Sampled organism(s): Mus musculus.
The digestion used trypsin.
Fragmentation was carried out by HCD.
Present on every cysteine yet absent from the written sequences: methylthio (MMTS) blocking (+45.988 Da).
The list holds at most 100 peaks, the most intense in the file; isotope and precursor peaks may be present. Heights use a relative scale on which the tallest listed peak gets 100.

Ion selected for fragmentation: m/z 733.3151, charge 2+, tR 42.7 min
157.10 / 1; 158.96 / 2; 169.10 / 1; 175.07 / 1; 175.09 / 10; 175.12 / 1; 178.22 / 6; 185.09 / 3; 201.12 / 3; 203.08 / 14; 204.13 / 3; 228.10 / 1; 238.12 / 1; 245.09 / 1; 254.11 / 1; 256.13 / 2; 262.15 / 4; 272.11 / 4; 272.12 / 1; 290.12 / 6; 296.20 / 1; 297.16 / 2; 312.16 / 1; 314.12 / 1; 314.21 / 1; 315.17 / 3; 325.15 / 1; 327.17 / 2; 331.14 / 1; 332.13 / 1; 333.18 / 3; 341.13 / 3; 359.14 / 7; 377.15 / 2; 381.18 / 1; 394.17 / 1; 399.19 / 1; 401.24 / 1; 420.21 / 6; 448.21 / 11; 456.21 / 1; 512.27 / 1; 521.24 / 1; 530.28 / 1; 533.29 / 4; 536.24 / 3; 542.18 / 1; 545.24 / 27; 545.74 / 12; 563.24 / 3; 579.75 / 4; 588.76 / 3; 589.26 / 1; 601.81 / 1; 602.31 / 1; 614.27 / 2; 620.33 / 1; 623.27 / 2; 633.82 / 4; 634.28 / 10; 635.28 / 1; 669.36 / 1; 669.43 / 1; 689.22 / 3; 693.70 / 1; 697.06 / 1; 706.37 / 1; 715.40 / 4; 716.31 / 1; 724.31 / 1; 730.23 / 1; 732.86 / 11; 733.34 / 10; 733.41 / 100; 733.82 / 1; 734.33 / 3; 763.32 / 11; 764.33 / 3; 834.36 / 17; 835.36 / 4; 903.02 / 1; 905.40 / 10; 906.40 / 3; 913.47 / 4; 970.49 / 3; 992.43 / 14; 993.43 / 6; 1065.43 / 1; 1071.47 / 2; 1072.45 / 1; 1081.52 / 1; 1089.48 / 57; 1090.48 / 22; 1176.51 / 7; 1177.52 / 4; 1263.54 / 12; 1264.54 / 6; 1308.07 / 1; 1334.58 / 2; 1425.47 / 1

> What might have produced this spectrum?
MASSPSAAEADGESR
Estimated probability: 99%

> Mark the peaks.
157.10 internal SP-CO; 175.07 internal SS; 175.09 a(2); 175.12 y(1); 185.09 internal SP; 203.08 b(2); 238.12 internal PSA-H2O; 254.11 internal SSP-H2O; 256.13 internal PSA; 262.15 y(2); 272.11 b(3)-H2O; 272.12 internal SSP; 290.12 b(3); 327.17 internal PSAA; 359.14 b(4)-H2O; 377.15 b(4); 448.21 y(4); 456.21 internal PSAAE; 536.24 y(11)-H2O(2+); 545.24 y(11)(2+); 545.74 y(11)(2+)+i; 563.24 y(5); 579.75 y(12)-H2O(2+); 588.76 y(12)(2+); 589.26 y(12)(2+)+i; 614.27 b(7)-H2O; 623.27 y(13)-H2O(2+); 634.28 y(6); 635.28 y(6)+i; 724.31 precursor-H2O(2+); 763.32 y(7); 764.33 y(7)+i; 834.36 y(8); 835.36 y(8)+i; 905.40 y(9); 906.40 y(9)+i; 992.43 y(10); 993.43 y(10)+i; 1071.47 y(11)-H2O; 1072.45 y(11)-NH3; 1089.48 y(11); 1090.48 y(11)+i; 1176.51 y(12); 1177.52 y(12)+i; 1263.54 y(13); 1264.54 y(13)+i; 1334.58 y(14)

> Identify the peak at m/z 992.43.
Ion: y(10). m/z: 992.43. Corresponds to the last 10 residues (SAAEADGESR), charge 1+.

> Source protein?
Cell division cycle-associated protein 2 (Cdca2, Q14B71), residues 162 to 176.